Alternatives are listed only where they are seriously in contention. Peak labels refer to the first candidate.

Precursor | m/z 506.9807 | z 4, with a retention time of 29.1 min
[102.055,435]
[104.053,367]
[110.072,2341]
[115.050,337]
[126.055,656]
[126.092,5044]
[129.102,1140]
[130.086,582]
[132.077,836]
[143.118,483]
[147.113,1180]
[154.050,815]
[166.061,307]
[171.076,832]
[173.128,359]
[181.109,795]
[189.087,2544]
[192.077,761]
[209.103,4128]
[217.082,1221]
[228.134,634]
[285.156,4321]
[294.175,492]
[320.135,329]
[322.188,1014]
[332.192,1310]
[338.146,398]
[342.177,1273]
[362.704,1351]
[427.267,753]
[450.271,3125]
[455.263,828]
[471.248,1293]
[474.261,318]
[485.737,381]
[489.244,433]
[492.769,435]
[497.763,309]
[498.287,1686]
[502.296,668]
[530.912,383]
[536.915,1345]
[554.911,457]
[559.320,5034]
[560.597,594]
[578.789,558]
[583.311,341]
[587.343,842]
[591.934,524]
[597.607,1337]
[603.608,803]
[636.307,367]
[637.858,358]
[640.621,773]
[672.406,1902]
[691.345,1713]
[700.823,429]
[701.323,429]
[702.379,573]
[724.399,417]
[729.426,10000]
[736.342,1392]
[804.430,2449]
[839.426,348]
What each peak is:
- y1, 147.113
- y4, 587.343
- y4++, 294.175
- y5, 724.399
- y5++, 362.704
- y6, 839.426
- y7++, 485.737
- y9++, 578.789
- y10++, 636.307
- y11++, 700.823
- y12++, 736.342
- y13+++, 536.915
- y14+++, 560.597
- y15+++, 603.608
- b2, 217.082
- y1-H2O, 129.102
- y1-NH3, 130.086
- a2, 189.087
- int. EAH-H2O, 320.135
- int. EAH, 338.146
- imm E, 102.055
- imm M, 104.053
- imm H, 110.072
- y11++ M+1, 701.323
Match: SEEAHAEDSVMDHHFRK
Reliability: confident, 99%
Modified residues: none; Monoisotopic mass: 2023.8806 Da; Mass error: +6.4 ppm; Share of listed intensity explained: 25%; Cleavages seen: 12 of 16; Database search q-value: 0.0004; Protein match: SERPINE1 mRNA-binding protein 1 (Serbp1, Q9CY58); Taxon: Mus musculus; Measured neutral mass: 2023.894 Da

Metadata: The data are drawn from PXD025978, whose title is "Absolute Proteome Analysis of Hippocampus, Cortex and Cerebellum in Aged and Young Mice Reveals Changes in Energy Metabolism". Species of origin: Mus musculus. Conditions of this sample: strain: C57BL/10J; extract: SDS lysate, MED FASP LysC and trypsin digest. Peptides were produced with trypsin as the protease. Note that the data were acquired on Q Exactive HF with HCD fragmentation.